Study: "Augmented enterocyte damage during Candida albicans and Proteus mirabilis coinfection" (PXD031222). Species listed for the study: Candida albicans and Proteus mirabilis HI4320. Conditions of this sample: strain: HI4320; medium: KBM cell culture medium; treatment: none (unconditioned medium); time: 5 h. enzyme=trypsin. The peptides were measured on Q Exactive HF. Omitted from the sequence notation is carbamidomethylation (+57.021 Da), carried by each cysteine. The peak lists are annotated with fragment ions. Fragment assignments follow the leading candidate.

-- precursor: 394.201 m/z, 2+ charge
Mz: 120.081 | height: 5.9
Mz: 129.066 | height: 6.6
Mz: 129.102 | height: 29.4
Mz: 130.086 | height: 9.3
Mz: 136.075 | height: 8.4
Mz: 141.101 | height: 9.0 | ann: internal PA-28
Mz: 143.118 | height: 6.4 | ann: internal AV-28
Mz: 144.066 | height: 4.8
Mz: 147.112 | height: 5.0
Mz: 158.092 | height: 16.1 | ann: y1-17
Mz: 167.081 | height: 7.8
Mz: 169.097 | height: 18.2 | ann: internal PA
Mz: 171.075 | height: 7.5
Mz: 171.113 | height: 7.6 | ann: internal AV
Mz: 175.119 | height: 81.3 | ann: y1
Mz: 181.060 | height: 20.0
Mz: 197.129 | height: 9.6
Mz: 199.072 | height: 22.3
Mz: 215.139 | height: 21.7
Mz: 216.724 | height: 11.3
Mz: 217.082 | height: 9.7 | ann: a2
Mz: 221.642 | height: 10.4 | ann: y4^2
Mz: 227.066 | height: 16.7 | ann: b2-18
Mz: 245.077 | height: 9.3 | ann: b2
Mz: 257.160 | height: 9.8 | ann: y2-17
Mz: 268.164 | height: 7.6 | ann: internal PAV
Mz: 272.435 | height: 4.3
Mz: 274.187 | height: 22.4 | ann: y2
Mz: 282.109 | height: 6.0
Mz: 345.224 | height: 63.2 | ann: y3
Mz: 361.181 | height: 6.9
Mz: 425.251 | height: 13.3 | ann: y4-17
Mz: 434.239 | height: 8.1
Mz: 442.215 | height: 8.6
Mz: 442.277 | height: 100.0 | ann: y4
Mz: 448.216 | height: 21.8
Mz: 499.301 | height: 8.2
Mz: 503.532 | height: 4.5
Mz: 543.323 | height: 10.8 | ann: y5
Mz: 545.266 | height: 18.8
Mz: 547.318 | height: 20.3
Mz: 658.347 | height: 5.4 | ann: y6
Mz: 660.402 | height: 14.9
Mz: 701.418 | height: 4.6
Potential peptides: {"EDTPAVR": 0.99}
PTMs: none; Bond coverage: 6 of 6; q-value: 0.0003; Precursor neutral mass: 786.387 Da